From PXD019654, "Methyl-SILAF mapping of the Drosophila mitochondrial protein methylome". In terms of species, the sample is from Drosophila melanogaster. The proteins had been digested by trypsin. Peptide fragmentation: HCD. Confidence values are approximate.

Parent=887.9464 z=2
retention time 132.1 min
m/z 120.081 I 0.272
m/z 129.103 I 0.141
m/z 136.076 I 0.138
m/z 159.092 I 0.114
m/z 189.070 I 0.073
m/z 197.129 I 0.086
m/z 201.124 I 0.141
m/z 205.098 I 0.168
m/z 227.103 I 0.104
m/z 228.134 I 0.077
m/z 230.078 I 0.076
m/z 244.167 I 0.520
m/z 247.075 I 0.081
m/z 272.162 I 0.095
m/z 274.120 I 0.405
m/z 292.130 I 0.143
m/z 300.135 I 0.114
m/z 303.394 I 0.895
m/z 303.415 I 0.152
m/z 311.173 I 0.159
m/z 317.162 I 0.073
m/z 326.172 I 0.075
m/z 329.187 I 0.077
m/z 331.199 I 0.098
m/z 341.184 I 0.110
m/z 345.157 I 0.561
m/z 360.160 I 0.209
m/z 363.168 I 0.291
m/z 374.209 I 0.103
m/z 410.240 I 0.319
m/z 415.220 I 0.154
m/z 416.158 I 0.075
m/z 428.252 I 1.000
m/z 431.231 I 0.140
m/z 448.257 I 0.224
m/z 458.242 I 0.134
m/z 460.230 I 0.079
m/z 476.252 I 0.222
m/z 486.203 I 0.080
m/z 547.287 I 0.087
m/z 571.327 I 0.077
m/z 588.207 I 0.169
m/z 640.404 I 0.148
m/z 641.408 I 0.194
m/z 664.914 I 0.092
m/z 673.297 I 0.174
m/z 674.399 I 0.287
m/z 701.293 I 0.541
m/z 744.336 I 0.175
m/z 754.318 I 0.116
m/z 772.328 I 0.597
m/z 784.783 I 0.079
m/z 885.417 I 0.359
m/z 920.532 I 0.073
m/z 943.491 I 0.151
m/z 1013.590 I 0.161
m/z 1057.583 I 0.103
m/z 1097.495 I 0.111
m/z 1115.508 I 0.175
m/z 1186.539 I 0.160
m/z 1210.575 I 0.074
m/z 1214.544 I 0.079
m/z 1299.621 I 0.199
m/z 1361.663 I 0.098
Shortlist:
1. GFSAILAGDYDHLPEVA	high
Chemical formula: C81H119N19O26
Bonds covered: 7 of 16
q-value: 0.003
Residues whose order the peaks leave open: G1-F2, G8-L13, P14-A17
Peak annotations:
m/z 120.081: imm F
m/z 136.076: imm Y
m/z 205.098: b2
m/z 272.162: int(SAI)
m/z 274.120: b3-H2O
m/z 292.130: b3
m/z 326.172: int(PEV)
m/z 345.157: b4-H2O
m/z 363.168: b4
m/z 415.220: y4
m/z 416.158: int(YDH)
m/z 448.257: a5
m/z 458.242: b5-H2O
m/z 476.252: b5
m/z 571.327: b6-H2O
m/z 1097.495: y10-H2O
m/z 1115.508: y10
m/z 1186.539: y11
m/z 1299.621: y12